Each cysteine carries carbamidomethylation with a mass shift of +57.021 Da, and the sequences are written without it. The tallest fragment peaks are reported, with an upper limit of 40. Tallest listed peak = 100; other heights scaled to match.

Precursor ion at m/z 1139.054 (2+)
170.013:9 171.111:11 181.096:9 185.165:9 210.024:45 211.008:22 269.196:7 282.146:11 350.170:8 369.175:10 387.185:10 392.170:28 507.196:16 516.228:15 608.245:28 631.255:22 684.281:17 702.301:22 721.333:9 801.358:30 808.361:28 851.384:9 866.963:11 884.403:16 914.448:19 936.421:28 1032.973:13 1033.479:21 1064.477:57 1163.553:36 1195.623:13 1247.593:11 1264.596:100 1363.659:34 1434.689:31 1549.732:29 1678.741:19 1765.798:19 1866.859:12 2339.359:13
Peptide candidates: {"VLPTTSEDAVTVQQSLTDCGR": "99%"}
Elemental formula: C93H157N27O37S
Calculated mass: 2276.0954 Da
Explained intensity: 69%
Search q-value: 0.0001
Observed mass: 2276.093 Da
Residues whose order the peaks leave open: V1-L2, P3-T4, S6-E7, C19-R21
Fragment annotation:
mz,ion
171.111,internal AV
185.165,a2
387.185,internal PTTS
392.170,y3
507.196,y4
516.228,internal PTTSE
608.245,y5
631.255,internal PTTSED
721.333,y6
808.361,y7
914.448,b9
936.421,y8
1032.973,y19^2
1033.479,y19^2 isotope
1064.477,y9
1163.553,y10
1195.623,b12-H2O
1264.596,y11
1363.659,y12
1434.689,y13
1549.732,y14
1765.798,y16
1866.859,y17

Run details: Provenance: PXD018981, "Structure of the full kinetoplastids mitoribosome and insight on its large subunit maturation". The study's record names Leishmania tarentolae and Trypanosoma cruzi cruzi. Proteolysis was carried out with trypsin. Note that the instrument was Q Exactive.